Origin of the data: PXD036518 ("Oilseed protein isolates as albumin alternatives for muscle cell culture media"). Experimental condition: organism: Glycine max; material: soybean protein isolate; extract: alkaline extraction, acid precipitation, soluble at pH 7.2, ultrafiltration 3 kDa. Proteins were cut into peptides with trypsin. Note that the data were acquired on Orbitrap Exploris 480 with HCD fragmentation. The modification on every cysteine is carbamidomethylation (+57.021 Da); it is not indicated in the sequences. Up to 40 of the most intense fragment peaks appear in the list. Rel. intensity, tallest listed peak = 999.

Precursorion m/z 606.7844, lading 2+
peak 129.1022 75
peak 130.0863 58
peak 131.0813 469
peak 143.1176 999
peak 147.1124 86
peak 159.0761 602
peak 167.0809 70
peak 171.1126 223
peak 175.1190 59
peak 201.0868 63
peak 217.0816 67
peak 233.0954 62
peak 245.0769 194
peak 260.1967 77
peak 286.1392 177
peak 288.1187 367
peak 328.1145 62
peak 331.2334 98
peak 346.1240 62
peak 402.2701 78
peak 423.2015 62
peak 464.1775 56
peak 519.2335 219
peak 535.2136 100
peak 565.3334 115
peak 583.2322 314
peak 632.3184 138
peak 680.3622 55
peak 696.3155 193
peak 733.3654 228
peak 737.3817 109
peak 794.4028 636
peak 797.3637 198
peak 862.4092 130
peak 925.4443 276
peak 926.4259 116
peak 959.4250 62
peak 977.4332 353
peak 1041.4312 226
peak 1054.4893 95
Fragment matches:
m/z 129.1022: y1-H2O
m/z 130.0863: y1-NH3
m/z 131.0813: a2
m/z 147.1124: y1
m/z 159.0761: b2
m/z 201.0868: internal-AE
m/z 260.1967: y2
m/z 288.1187: b3
m/z 331.2334: y3
m/z 402.2701: y4
m/z 519.2335: y10-NH3++
m/z 565.3334: y5
m/z 680.3622: y6
m/z 737.3817: y7
m/z 794.4028: y8
m/z 925.4443: y9
m/z 1054.4893: y10
Potential peptides:
1. SAEMGGDYAAIK (90%)
Modifications: none | Matched intensity: 46% | Bonds covered: 10 of 11 | Source protein: Uncharacterized protein (LOC100817666, I1JL98) | Precursor neutral mass: 1211.554 Da | Residues the ladder does not order: S1-A2